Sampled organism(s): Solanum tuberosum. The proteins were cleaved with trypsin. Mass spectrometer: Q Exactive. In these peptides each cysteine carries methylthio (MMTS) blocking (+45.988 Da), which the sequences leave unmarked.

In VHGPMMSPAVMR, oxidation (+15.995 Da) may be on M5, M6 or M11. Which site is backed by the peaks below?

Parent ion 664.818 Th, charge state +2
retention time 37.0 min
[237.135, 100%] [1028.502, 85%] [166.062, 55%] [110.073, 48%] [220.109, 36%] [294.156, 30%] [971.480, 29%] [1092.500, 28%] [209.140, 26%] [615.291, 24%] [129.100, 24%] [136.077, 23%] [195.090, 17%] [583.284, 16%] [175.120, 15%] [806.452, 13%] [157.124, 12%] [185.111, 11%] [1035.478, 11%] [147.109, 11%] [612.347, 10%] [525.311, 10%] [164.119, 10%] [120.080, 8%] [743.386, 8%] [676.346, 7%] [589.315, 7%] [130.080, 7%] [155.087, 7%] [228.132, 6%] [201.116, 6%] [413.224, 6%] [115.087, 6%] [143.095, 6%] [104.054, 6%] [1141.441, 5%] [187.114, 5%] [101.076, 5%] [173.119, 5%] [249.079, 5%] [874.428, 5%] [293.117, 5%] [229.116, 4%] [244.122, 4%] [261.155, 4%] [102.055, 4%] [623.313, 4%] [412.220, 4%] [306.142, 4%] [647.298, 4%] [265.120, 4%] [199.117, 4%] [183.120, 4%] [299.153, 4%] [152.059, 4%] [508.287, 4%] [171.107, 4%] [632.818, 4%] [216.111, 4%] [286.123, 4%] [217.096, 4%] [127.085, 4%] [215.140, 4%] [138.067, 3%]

Putting the modification on M11 matches y5 at 589.315 and y6 at 676.346; putting it on M6 does not. What is seen for y5 at 589.315 and y6 at 676.346 fits M11 and does not fit M5. Answer: M11 (VHGPMMSPAVM[Oxidation]R).

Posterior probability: 0.98
Assignments: y1 (175.120) | y5 (589.315) | y6 (676.346) | y9 (1035.478) | y10 (1092.500) | y11++ (615.291) | b2 (237.135) | b3 (294.156) | y6-CH4SO (612.347) | y7-CH4SO (743.386) | y8-CH4SO (874.428) | y9-CH4SO (971.480) | y10-CH4SO (1028.502) | y11-CH4SO++ (583.284) | a2 (209.140) | precursor-CH4SO++ (632.818) | int(GPM) (286.123) | immonium M (104.054) | immonium H (110.073)